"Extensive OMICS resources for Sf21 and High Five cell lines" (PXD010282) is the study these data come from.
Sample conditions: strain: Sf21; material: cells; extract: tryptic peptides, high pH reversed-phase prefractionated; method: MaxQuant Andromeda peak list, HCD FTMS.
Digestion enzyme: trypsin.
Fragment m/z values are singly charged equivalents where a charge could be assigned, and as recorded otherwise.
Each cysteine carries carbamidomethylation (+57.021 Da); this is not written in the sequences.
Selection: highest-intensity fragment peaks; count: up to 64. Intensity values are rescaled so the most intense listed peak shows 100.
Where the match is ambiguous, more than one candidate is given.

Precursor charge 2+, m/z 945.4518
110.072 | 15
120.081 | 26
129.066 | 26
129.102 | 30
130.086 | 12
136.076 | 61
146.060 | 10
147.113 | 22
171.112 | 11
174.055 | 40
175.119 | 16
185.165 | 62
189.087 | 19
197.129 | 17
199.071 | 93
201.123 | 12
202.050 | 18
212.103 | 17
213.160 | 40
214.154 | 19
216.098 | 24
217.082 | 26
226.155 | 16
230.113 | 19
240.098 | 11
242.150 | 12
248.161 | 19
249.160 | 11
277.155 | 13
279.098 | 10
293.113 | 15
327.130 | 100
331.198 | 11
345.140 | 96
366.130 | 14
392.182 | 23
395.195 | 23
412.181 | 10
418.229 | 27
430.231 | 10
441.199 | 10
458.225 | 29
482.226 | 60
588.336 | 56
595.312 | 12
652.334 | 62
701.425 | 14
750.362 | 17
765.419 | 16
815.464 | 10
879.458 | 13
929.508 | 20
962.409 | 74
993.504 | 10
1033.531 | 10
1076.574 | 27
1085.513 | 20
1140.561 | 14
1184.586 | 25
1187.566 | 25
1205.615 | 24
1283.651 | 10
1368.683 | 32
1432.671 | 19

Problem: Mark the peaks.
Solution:
mz,ion
147.113,y1
248.161,y2
395.195,y3
482.226,y4
595.312,y5
652.334,y6
765.419,y7
879.458,y8
993.504,y9
1140.561,y10
1432.671,y12
217.082,b2
345.140,b3
458.225,b4
129.102,y1-H2O
130.086,y1-NH3
331.198,y3-CH4SO
418.229,y4-CH4SO
588.336,y6-CH4SO
815.464,y8-CH4SO
929.508,y9-CH4SO
1076.574,y10-CH4SO
1205.615,y11-CH4SO
1368.683,y12-CH4SO
199.071,b2-H2O
327.130,b3-H2O
441.199,b4-NH3
189.087,a2
430.231,a4
171.112,int(IG)
201.123,int(LS)
212.103,int(TQ-H2O)
214.154,int(QI-CO)
230.113,int(TQ)
242.150,int(QI)
249.160,int(IY-CO)
277.155,int(IY)
293.113,int(YE)
120.081,imm. F
136.076,imm. Y

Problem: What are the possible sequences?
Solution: DTQIYEFNNIGLSM(ox)TK - 99%